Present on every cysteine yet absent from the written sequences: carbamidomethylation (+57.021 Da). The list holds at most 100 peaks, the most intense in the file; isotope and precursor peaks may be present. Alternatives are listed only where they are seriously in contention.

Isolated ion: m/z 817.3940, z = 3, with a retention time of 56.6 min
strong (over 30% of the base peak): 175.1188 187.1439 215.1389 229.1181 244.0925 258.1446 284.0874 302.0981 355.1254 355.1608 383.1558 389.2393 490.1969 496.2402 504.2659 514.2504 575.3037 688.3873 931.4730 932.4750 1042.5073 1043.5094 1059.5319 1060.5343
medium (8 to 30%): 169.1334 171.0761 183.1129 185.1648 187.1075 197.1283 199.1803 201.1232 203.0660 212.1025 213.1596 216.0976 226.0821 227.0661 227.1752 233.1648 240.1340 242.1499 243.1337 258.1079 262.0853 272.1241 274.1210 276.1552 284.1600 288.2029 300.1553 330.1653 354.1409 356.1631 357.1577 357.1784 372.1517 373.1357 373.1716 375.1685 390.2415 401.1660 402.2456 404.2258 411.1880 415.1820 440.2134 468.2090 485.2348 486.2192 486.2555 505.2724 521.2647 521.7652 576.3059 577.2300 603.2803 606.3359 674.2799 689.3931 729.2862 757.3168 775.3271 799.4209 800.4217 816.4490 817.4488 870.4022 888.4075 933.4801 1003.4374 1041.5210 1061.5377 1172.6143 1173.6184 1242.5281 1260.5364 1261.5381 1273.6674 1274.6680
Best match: EGDVLCTLDSSTIQDQIADLEK
Probability correct: 99%
Chemical formula: C101H168N26O42S; Precursor error: +2.9 ppm; Share of listed intensity explained: 77%; Backbone bonds with an ion: 16 of 21; Organism: Roseburia intestinalis; Observed mass: 2449.160 Da
Matched peaks: 185.1648 -> internal VL-CO | 187.1439 -> internal TL-CO | 197.1283 -> internal TL-H2O | 201.1232 -> internal LD-CO | 203.0660 -> internal DS | 213.1596 -> internal VL | 215.1389 -> internal TL | 216.0976 -> internal QD-CO | 229.1181 -> internal LD | 242.1499 -> internal IQ | 243.1337 -> internal LE | 244.0925 -> internal QD | 258.1446 -> y2-H2O | 262.0853 -> internal CT | 272.1241 -> internal GDV | 274.1210 -> internal LC | 276.1552 -> y2 | 284.0874 -> b3-H2O | 300.1553 -> internal IAD | 302.0981 -> b3 | 330.1653 -> internal TLD | 357.1577 -> internal LCT-H2O | 357.1784 -> internal IQD | 372.1517 -> internal QDQ | 373.1716 -> a4 | 375.1685 -> internal LCT | 383.1558 -> b4-H2O | 389.2393 -> y3 | 390.2415 -> y3 13C | 401.1660 -> b4 | 485.2348 -> internal IQDQ | 486.2555 -> y4-H2O | 490.1969 -> internal CTLD | 496.2402 -> b5-H2O | 504.2659 -> y4 | 505.2724 -> y4 13C | 514.2504 -> b5 | 521.2647 -> y9-H2O++ | 521.7652 -> y9-H2O++ 13C | 575.3037 -> y5 | 576.3059 -> y5 13C | 674.2799 -> b6 | 688.3873 -> y6 | 689.3931 -> y6 13C | 757.3168 -> b7-H2O | 775.3271 -> b7 | 799.4209 -> y7-NH3 | 800.4217 -> y7-NH3 13C | 870.4022 -> b8-H2O | 888.4075 -> b8 | 931.4730 -> y8 | 932.4750 -> y8 13C | 933.4801 -> y8 13C2 | 1003.4374 -> b9 | 1041.5210 -> y9-H2O | 1042.5073 -> y9-NH3 | 1043.5094 -> y9-NH3 13C | 1059.5319 -> y9 | 1060.5343 -> y9 13C | 1061.5377 -> y9 13C2 | 1172.6143 -> y10 | 1173.6184 -> y10 13C | 1260.5364 -> b12-H2O | 1261.5381 -> b12-H2O 13C | 1273.6674 -> y11 | 1274.6680 -> y11 13C

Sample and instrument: Species: Roseburia intestinalis L1-82. Digestion enzyme: trypsin. Recorded with HCD fragmentation (instrument: Q Exactive).